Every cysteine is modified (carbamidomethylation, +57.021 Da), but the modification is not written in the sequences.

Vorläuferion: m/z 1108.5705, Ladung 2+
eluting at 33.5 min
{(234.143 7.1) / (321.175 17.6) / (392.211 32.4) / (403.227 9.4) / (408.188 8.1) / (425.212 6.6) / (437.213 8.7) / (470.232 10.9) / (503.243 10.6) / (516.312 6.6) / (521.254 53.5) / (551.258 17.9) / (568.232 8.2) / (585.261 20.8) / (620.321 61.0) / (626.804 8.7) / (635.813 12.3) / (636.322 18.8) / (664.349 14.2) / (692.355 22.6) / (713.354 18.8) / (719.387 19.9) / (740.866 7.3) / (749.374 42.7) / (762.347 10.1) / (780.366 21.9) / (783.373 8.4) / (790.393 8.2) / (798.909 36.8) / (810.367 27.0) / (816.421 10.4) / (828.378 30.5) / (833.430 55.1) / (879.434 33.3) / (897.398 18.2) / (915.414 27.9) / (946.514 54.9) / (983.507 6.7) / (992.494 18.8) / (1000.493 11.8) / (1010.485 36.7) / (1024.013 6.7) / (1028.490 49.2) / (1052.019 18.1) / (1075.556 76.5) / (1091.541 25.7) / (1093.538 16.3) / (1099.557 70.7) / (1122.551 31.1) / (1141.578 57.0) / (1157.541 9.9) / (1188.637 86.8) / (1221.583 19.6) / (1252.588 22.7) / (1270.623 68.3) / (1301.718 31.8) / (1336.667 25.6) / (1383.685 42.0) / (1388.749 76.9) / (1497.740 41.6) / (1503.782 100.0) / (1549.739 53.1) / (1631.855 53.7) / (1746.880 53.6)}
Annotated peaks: 234.143 y2, 321.175 y3, 392.211 y4, 470.232 b5, 503.243 y5-H2O, 521.254 y5, 568.232 b6-NH3, 585.261 b6, 620.321 y6, 626.804 b12-H2O 2+, 635.813 b12 2+, 692.355 b13 2+, 713.354 b7, 719.387 y7, 740.866 b14-NH3 2+, 749.374 b14 2+, 790.393 b15-NH3 2+, 798.909 b15 2+, 810.367 b8-H2O, 828.378 b8, 833.430 y8, 897.398 b9-H2O, 915.414 b9, 946.514 y9, 1000.493 a10, 1010.485 b10-H2O, 1028.490 b10, 1052.019 y20 2+, 1075.556 y10, 1099.557 prec-H2O 2+, 1141.578 b11, 1188.637 y11, 1270.623 b12, 1301.718 y12, 1388.749 y13, 1497.740 b14, 1503.782 y14, 1631.855 y15, 1746.880 y16
Peptide candidates:
1) IGNNADKDSLLELNVVEASSK | 0.99
Mods: none | Calculated monoisotopic mass: 2215.1332 Da | Error: -3.0 ppm | Intensity explained: 76% | Backbone bonds with an ion: 16 of 20 | Source protein: Uncharacterized protein (PPAR00522_LOCUS21716, A0A7S0YT11) | Location: 169-189 | Precursor neutral mass: 2215.126 Da

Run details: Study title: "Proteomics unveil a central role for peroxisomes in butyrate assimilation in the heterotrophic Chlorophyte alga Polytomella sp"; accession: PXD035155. Sampled organism(s): Polytomella sp. SAG 198.80. Sample details: strain: SAG 198.80; material: cells; medium: HAP medium with acetate (1 gC/L); time: exponential growth phase. Enzymatic digestion was performed using trypsin. Acquired on Q Exactive HF.